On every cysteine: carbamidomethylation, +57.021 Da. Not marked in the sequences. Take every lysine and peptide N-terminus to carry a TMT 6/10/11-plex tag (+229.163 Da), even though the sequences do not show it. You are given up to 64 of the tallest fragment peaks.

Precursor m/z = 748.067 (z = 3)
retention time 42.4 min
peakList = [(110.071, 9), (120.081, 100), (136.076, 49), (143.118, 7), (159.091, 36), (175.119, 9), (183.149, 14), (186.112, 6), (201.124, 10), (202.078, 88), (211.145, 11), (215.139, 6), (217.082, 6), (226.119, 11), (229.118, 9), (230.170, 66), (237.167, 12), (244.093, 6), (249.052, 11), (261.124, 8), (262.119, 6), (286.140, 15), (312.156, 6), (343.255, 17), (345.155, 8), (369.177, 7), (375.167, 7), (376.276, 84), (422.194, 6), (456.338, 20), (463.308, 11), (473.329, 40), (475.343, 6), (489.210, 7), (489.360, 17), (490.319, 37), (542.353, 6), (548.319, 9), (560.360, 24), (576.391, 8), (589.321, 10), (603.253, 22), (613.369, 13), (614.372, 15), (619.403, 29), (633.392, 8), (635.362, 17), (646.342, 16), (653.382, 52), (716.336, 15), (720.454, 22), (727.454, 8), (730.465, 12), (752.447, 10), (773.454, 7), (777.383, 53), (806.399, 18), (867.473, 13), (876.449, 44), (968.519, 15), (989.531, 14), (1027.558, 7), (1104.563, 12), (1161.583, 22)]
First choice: MLDGMVLDGLTDVYNK
Confidence: secure, 99%
Also possible: -
Theoretical neutral mass: 2241.1791 Da
Share of listed intensity explained: 40%
Bond coverage: 13 of 15
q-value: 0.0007
Protein: acetyl-CoA C-acetyltransferase (EU348_02640, A0A411DIA1)
Residues: 138-153
Residues the ladder does not order: M1-D3
Ions assigned:
376.276: y1
490.319: y2
653.382: y3
752.447: y4
867.473: y5
968.519: y6
589.321: b3
646.342: b4
777.383: b5
876.449: b6
989.531: b7
1104.563: b8
1161.583: b9
286.140: int(LDG)
136.076: imm. Y
230.170: cleaved tag

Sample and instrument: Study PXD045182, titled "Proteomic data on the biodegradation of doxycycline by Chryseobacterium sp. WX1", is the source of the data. Organism of origin: Chryseobacterium sp. P567. Experimental condition: strain: WX1; material: cells; time: 24 h; medium: doxycycline degradation medium. Digestion protease: trypsin. Note that the data were acquired on Orbitrap Exploris 480 with HCD fragmentation.